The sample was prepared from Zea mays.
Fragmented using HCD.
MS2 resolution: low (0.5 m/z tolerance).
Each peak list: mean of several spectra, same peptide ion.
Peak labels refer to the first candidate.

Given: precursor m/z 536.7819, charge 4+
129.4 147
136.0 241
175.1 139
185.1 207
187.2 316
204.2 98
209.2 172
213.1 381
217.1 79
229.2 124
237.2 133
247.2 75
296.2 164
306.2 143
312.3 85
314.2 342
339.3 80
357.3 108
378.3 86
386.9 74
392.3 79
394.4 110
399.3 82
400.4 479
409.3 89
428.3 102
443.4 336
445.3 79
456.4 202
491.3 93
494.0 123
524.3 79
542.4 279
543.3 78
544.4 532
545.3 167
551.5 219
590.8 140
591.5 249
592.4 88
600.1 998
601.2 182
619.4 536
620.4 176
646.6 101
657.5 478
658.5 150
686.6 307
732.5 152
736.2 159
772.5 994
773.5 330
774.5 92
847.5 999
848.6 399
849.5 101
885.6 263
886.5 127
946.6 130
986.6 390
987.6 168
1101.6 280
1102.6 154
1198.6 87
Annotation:
b7: 847.5
y10^2: 600.1
y6: 772.5
b5: 619.4
y4: 544.4
y10^3: 400.4
y5: 657.5
b7+i: 848.6
y8: 986.6
y3: 443.4
y6+i: 773.5
y9: 1101.6
y9-H2O^2: 542.4
y7: 885.6
y9^2: 551.5
b4: 456.4
b5+i: 620.4
y8+i: 987.6
y4+i: 545.3
y9+i: 1102.6
b6: 732.5
y5+i: 658.5
y2: 306.2
y10-H2O^2 or y15-H2O^3: 590.8
y1: 175.1
b8: 946.6
y7+i: 886.5
y8^2: 494.0
b3: 357.3
y10: 1198.6
b3-H2O: 339.3
y6^2: 386.9
First choice: KLDVYIDVPDTIDITHMR
Estimated confidence: very high, 99%
Formula: C95H154N24O30S
Backbone bonds with an ion: 15 of 17
Order taken from the database: K1-D3